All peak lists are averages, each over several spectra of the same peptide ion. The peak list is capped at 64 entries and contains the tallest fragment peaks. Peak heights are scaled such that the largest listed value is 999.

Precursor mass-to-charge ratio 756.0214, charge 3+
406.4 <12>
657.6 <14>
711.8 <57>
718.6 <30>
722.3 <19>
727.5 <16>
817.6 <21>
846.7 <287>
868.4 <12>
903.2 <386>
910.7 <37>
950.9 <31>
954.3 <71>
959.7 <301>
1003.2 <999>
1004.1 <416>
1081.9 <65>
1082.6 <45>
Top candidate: NFSLISNSMTS[+79.9663]NELLEMKK (long shot, 25%); NFSLISNS[+79.9663]MTSNELLEMKK (long shot, 25%); NFSLIS[+79.9663]NSMTSNELLEMKK (long shot, 20%); NFSLISNSMT[+79.9663]SNELLEMKK (long shot, 15%)
Ion assignments (first sequence):
406.4 <12> none
657.6 <14> none
711.8 <57> none
718.6 <30> none
722.3 <19> none
727.5 <16> none
817.6 <21> b_15-H3PO4++
846.7 <287> y_14++
868.4 <12> none
903.2 <386> y_15++
910.7 <37> y_16-H3PO4++
950.9 <31> none
954.3 <71> y_17-H3PO4++
959.7 <301> y_16++
1003.2 <999> y_17++
1004.1 <416> none
1081.9 <65> none
1082.6 <45> none

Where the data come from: The sample analysed here came from Plasmodium falciparum. Which fragmentation method? CID. Fragment tolerance: 0.5 m/z.